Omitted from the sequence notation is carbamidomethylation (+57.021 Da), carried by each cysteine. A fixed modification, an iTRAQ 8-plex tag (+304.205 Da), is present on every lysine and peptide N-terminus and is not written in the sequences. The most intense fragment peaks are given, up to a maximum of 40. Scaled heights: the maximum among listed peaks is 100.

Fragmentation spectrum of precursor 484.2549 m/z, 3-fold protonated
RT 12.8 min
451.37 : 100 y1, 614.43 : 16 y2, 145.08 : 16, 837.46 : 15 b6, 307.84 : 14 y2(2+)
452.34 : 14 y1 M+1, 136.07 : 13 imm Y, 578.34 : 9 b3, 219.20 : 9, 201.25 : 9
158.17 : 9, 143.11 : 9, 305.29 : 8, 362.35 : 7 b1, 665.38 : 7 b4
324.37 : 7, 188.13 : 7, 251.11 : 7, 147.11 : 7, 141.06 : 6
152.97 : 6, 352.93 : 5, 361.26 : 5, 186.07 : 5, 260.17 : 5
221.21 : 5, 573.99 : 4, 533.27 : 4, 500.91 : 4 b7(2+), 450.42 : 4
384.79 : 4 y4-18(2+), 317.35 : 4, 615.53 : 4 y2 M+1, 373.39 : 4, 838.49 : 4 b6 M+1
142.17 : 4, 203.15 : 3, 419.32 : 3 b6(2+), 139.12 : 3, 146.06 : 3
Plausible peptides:
1. GDTSGDYK | 0.90
Mods: only the fixed ones
Monoisotopic mass: 1449.7561 Da
Mass error: -9.1 ppm
Intensity explained: 58%
Cleavages seen: 5 of 7
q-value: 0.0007

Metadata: Taxonomy: Rattus rattus. Sample conditions: material: INS-1E insulinoma cells; strain: INS-1E. The peptides result from digestion with trypsin. MS/MS on LTQ Orbitrap Velos, fragmentation by CID. MS2 resolution: low (0.5 m/z tolerance).